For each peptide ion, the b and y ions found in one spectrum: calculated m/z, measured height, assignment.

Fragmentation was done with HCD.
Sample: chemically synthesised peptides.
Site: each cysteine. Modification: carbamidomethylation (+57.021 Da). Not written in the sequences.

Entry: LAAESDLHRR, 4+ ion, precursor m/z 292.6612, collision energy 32
166.114=2 [y2++]
175.119=100 [y1]
185.128=44 [b2]
234.643=26 [y3++]
256.166=12 [b3]
291.185=75 [y4++]
331.220=7 [y2]
348.699=13 [y5++]
392.215=26 [y6++]
456.736=12 [y7++]
468.279=6 [y3]
492.254=10 [y8++]
581.363=2 [y4]

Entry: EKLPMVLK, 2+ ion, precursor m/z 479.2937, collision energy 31
147.113=19 [y1]
258.145=7 [b2]
260.197=18 [y2]
294.183=4 [y5++]
350.725=1 [y6++]
359.265=12 [y3]
371.229=21 [b3]
414.772=5 [y7++]
490.306=8 [y4]
587.359=100 [y5]
599.322=2 [b5]
698.391=3 [b6]
700.443=43 [y6]
811.475=1 [b7]
828.538=1 [y7]

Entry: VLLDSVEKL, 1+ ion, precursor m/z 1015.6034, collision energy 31
213.160=100 [b2]
260.197=60 [y2]
389.239=58 [y3]
441.271=62 [b4]
488.308=35 [y4]
528.303=65 [b5]
575.340=53 [y5]
627.371=46 [b6]
690.367=38 [y6]
756.414=35 [b7]
803.451=55 [y7]